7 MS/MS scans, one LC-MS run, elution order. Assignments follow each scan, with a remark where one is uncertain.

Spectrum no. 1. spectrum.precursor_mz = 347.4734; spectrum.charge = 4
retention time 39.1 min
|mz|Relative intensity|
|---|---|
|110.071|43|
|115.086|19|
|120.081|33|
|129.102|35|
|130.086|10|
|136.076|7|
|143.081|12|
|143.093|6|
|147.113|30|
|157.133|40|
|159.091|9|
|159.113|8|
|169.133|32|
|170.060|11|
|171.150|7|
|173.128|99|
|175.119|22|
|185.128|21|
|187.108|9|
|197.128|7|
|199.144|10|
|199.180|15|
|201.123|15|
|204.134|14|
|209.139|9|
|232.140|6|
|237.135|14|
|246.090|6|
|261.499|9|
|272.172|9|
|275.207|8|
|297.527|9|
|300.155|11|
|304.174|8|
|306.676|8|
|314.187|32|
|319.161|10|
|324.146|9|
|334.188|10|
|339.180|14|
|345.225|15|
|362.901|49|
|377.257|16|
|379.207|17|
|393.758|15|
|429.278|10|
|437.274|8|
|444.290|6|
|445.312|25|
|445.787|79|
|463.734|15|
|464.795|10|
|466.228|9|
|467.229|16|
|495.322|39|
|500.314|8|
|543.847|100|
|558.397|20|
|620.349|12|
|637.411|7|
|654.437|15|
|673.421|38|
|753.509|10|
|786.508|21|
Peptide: VSIPVHVLIRPR as its M+1 isotope [0.99]
Molecular formula: C64H112N20O14 | Intensity explained: 35%
Fragment annotation: 543.847: y9^2+ | 445.787: y7^2+ | 362.901: y9^3+ | 110.071: immonium H | 495.322: y8^2+ | 175.119: y1 | 377.257: y6^2+ | 654.437: y5 | 753.509: y6 | 334.188: int PVH | 272.172: y2 | 187.108: b2 | 297.527: y7^3+ | 437.274: y7-NH3^2+ | 159.113: a2 | 637.411: y5-NH3

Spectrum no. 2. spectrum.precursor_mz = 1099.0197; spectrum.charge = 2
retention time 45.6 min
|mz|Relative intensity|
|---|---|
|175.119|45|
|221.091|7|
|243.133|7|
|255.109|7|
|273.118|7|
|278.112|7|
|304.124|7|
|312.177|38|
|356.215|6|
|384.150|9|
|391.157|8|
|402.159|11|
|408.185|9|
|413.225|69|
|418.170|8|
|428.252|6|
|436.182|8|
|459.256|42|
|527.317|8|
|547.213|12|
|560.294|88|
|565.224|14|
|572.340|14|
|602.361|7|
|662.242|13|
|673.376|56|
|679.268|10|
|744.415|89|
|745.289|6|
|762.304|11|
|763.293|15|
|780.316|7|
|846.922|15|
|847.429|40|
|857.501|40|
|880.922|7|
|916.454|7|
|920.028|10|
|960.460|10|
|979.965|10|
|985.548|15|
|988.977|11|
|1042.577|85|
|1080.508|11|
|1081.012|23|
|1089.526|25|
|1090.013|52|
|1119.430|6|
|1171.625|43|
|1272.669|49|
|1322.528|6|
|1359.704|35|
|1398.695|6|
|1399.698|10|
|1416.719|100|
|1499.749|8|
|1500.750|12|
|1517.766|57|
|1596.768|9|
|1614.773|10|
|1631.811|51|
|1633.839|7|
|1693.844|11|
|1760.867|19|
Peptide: YGGSAENTGSTEGQIALFTHR as its M+1 isotope [0.99]
Molecular formula: C93H142N28O34 | Intensity explained: 79%
Fragment annotation: 1416.719: y13 | 744.415: y6 | 560.294: y4 | 1042.577: y9 | 413.225: y3 | 1517.766: y14 | 673.376: y5 | 1090.013: prec-NH3^2+ | 1631.811: y15 | 1272.669: y11 | 175.119: y1 | 1171.625: y10 | 857.501: y7 | 312.177: y2 | 1359.704: y12 | 1760.867: y16 | 985.548: y8 | 763.293: b8-NH3 | 565.224: b6 | 662.242: b7-NH3 | 1500.750: y14-NH3 | 547.213: b6-H2O | 402.159: int SAEN | 762.304: b8-H2O | 1614.773: y15-NH3 | 679.268: b7 | 979.965: y19-NH3^2+ | 1399.698: y13-NH3 | 408.185: a5 | 418.170: b5-H2O | 436.182: b5 | 1499.749: y14-H2O | 880.922: y16^2+ | 278.112: b3 | 780.316: b8 | 255.109: int NTG-H2O | 221.091: b2 | 273.118: int NTG | 916.454: y17^2+

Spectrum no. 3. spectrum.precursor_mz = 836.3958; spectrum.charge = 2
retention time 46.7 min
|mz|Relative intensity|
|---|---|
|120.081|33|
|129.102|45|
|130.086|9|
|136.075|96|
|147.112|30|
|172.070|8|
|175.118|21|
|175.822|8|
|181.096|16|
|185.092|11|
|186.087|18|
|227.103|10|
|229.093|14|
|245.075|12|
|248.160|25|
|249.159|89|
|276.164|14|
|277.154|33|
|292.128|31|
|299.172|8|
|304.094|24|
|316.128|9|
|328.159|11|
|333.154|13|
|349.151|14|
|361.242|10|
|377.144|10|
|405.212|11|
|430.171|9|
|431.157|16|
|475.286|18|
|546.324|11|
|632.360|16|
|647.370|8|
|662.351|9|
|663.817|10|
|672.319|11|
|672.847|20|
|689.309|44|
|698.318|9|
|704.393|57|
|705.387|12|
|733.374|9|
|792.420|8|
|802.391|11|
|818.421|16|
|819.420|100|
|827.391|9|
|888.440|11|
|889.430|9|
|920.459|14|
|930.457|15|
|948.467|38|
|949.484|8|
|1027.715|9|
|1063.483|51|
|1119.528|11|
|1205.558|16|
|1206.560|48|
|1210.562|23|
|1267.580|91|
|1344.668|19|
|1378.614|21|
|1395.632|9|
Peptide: IYQGFDEN[+0.9840]GTANLTK [0.98]
Molecular formula: C73H110N18O27 | Intensity explained: 70%
Fragment annotation: 819.420: y8 | 136.075: immonium Y | 1267.580: y12 | 249.159: a2 | 704.393: y7 | 1063.483: y10 | 129.102: y1-H2O | 689.309: y13-H2O^2+ | 948.467: y9 | 277.154: b2 | 120.081: immonium F | 292.128: int YQ | 147.112: y1 | 248.160: y2 | 1210.562: y11 | 1378.614: y13-NH3 | 475.286: y4 | 186.087: int QG | 930.457: y9-H2O | 349.151: int YQG | 333.154: int QGF | 245.075: int DE | 802.391: y8-NH3 | 546.324: y5 | 405.212: b3 | 361.242: y3 | 827.391: prec-H2O^2+ | 698.318: y13^2+ | 130.086: y1-NH3 | 1395.632: y13 | 299.172: int ANL | 647.370: y6

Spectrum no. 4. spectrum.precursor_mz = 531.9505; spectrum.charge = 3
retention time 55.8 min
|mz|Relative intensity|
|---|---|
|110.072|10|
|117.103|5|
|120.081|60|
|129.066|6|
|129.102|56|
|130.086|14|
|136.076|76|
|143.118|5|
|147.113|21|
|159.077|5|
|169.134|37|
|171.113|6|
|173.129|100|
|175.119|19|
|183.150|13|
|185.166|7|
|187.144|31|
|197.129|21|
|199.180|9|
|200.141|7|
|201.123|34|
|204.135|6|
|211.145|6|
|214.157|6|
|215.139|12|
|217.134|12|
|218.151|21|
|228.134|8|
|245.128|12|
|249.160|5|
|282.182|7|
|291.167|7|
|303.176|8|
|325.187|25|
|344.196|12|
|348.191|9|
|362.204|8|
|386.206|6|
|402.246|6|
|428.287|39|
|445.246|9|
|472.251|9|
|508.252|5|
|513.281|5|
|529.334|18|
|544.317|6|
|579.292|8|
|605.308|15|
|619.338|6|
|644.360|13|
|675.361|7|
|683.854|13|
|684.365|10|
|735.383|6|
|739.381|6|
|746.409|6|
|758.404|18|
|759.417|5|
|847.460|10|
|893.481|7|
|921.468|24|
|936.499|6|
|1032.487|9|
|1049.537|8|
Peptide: SIFPVQYNN[+0.9840]TPIAK as its M+1 isotope [0.85]
Molecular formula: C74H113N17O22 | Intensity explained: 69%
Fragment annotation: 173.129: a2 | 136.076: immonium Y | 120.081: immonium F | 129.102: y1-H2O | 428.287: y4 | 169.134: int PV-CO | 201.123: b2 | 325.187: int PVQ | 921.468: y8 | 197.129: int PV | 218.151: y2 | 147.113: y1 | 758.404: y7 | 529.334: y5 | 130.086: y1-NH3 | 183.150: int PI-CO | 644.360: y6 | 245.128: int FP | 217.134: int FP-CO | 344.196: int FPV | 348.191: b3 | 445.246: b4 | 228.134: int VQ | 282.182: int PIA | 200.141: y2-H2O | 211.145: int PI | 544.317: b5

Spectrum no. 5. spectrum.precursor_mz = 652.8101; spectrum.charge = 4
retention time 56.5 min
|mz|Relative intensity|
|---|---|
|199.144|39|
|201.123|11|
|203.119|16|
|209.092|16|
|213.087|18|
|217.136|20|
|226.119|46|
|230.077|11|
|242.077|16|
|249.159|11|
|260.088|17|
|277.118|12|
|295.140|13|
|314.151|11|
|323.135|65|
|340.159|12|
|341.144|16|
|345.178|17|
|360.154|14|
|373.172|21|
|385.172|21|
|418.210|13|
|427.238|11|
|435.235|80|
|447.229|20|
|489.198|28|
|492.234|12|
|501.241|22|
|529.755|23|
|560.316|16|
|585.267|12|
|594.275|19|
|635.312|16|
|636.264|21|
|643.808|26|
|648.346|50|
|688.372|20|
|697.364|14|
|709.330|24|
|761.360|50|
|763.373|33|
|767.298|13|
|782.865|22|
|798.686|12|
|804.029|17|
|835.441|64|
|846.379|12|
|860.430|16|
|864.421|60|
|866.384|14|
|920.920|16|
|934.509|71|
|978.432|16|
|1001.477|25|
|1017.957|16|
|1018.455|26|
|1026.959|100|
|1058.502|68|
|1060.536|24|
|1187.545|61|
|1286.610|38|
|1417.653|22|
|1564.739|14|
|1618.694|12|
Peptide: VVN[+0.9840]NKPDFEFMVEGHTDNVPYR [0.30]; VVNNKPDFEFMVEGHTDNVPYR as its M+1 isotope [0.30]; VVNN[+0.9840]KPDFEFMVEGHTDNVPYR [0.25]
Fragment annotation, assuming the first: 1026.959: y17^2+ | 435.235: y3 | 1058.502: y9 | 1187.545: y10 | 864.421: y7 | 648.346: y5 | 199.144: b2 | 1286.610: y11 | 763.373: y6 | 489.198: int PDFE | 643.808: y11^2+ | 1018.455: y17-NH3^2+ | 1001.477: y8 | 709.330: y12^2+ | 529.755: y9^2+ | 501.241: y8^2+ | 1417.653: y12 | 782.865: y13^2+ | 636.264: int PDFEF | 594.275: y10^2+ | 213.087: int PD | 804.029: y20^3+ | 1017.957: y17-H2O^2+ | 920.920: y15^2+ | 978.432: y16^2+ | 360.154: int PDF | 418.210: y3-NH3 | 277.118: int FE | 492.234: y8-H2O^2+ | 585.267: y10-H2O^2+ | 230.077: int N[+0.9840]N

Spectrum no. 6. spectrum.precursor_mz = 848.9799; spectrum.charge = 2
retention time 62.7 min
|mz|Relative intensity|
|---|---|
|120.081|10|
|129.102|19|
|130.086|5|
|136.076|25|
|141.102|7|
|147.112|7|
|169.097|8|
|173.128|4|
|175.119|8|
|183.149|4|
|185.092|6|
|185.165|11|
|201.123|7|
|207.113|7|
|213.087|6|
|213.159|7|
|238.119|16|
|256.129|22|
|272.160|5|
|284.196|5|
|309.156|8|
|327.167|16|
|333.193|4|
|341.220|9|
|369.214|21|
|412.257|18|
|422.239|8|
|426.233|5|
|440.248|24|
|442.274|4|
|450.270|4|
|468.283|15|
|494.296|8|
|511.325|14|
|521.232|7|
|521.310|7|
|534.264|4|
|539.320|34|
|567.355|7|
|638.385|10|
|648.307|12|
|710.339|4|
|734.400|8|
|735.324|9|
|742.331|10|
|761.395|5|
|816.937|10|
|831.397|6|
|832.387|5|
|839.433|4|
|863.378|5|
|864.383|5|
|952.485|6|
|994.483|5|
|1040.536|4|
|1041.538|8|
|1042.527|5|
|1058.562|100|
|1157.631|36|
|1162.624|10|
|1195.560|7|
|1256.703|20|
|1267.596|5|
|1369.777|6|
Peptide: APSALVVPISINNSWK as its M+1 isotope [0.99]
Molecular formula: C78H126N20O22 | Intensity explained: 71%
Fragment annotation: 1058.562: y9 | 1157.631: y10 | 539.320: b6 | 440.248: b5 | 256.129: b3 | 369.214: int PSAL | 1256.703: y11 | 129.102: y1-H2O | 412.257: a5 | 327.167: b4 | 238.119: b3-H2O | 468.283: int PSALV | 511.325: a6 | 648.307: y5 | 185.165: int LV-CO | 638.385: b7 | 309.156: b4-H2O | 1041.538: y9-NH3 | 422.239: b5-H2O | 169.097: b2 | 147.112: y1 | 141.102: a2 | 213.159: int LV | 521.310: b6-H2O | 201.123: int IS | 831.397: y7-NH3 | 185.092: int PS | 1369.777: y12 | 272.160: int SAL | 761.395: y6 | 130.086: y1-NH3 | 284.196: int ALV | 173.128: int IS-CO | 534.264: y4 | 333.193: y2

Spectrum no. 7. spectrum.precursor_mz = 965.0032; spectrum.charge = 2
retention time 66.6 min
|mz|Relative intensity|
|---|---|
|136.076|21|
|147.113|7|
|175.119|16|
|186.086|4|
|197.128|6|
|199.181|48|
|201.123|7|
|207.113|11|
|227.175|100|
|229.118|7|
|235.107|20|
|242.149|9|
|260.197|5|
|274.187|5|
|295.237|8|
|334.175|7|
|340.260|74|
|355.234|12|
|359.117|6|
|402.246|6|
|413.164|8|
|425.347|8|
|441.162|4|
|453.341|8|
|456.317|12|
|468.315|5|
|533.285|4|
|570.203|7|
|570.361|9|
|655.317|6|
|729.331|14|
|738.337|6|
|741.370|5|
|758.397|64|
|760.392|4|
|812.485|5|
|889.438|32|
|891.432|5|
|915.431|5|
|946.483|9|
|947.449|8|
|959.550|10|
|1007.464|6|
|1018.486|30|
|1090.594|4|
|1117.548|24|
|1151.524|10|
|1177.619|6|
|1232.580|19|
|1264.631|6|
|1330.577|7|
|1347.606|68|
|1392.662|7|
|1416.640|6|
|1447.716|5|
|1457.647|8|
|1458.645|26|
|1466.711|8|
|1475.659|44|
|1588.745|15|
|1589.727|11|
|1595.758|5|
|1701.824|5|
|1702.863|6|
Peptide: IILIQNEVDMPEMQVR as its M+1 isotope [0.99]
Molecular formula: C83H142N22O26S2 | Intensity explained: 54%
Fragment annotation: 227.175: b2 | 340.260: b3 | 1347.606: y11 | 199.181: a2 | 1475.659: y12 | 1458.645: y12-NH3 | 175.119: y1 | 1588.745: y13 | 729.331: y12-H2O^2+ | 355.234: int LIQ | 242.149: int IQ | 1457.647: y12-H2O | 453.341: b4 | 425.347: a4 | 201.123: int EV-CO | 229.118: int EV | 1330.577: y11-NH3 | 402.246: y3 | 738.337: y12^2+ | 1701.824: y14 | 274.187: y2 | 741.370: y6-H2O | 468.315: int ILIQ | 533.285: y4

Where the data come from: The origin of the sample is Maribacter sp. MAR_2009_72. The sample: strain: MAR_2009_72 (DSM 29384); material: cells; medium: HaHa_100V with 0.3 g/L casamino acids; treatment: galactose; dose: 2 g/L; time: harvest at OD600 0.25. The protein sample was treated with trypsin for digestion. Instrument used: Q Exactive HF. Fragmentation used: HCD.